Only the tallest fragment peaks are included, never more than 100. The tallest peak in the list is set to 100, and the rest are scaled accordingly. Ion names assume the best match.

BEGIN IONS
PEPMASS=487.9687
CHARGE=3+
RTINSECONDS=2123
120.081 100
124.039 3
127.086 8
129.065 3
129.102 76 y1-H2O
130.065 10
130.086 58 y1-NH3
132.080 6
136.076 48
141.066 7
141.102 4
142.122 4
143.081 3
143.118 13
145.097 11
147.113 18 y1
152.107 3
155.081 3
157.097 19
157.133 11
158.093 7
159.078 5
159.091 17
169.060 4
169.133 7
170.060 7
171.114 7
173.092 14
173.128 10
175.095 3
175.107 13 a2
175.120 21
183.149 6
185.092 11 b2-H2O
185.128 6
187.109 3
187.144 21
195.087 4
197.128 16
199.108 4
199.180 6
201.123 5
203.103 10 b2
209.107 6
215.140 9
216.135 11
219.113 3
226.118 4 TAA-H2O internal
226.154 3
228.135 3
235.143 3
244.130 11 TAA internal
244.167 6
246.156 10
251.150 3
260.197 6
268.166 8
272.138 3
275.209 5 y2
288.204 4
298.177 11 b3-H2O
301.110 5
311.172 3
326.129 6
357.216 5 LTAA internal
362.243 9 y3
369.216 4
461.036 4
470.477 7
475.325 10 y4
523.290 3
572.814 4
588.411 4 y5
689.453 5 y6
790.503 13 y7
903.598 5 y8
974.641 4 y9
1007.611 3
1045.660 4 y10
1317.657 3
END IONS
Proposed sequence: TTLTAAITTILSKK (99%)
Formula: C65H120N16O21
Theoretical neutral mass: 1460.8814 Da
Precursor error: +2.0 ppm
Intensity explained: 33%
Backbone bonds with an ion: 11 of 13
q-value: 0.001
Observed mass: 1460.884 Da
Order taken from the database: L3-T4

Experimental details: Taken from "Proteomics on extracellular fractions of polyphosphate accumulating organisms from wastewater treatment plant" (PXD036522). Digestion enzyme: trypsin. Instrument: Q Exactive; fragmentation: HCD.